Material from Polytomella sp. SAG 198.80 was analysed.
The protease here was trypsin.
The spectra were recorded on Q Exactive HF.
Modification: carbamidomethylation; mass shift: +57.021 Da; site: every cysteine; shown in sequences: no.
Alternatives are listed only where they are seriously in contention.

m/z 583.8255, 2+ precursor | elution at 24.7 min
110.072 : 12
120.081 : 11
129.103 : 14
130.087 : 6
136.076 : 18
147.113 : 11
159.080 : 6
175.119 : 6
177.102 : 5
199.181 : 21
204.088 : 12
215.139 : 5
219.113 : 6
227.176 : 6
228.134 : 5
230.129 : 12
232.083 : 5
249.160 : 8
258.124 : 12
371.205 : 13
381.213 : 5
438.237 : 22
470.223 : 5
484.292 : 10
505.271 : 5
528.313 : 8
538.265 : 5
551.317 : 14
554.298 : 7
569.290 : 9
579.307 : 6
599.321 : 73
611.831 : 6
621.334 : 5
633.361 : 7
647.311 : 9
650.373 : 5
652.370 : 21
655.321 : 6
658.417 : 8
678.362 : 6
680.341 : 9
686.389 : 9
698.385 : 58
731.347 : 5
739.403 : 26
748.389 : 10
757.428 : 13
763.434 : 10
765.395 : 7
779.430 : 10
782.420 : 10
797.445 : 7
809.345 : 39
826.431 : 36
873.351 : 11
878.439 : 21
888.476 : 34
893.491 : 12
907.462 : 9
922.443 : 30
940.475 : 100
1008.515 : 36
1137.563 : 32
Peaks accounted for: 147.113 is y1 +K, 381.213 is y3 +SF, 438.237 is y4 +G, 551.317 is y5 +I, 652.370 is y6 +T, 739.403 is y7 +S, 826.431 is y8 +S, 940.475 is y9 +N, 227.176 is b2 +LL, 129.103 is y1-H2O, 130.087 is y1-NH3, 199.181 is a2, 120.081 is F immonium
Proposed peptide: LLNSSTIGSFK
Probability: 0.99
Mods: none | Calculated mass: 1165.6343 Da | Precursor mass error: +1.8 ppm | Cleavages seen: 8 of 10 | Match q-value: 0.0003 | Observed mass: 1165.636 Da | Stretches of unproven order: S9-F10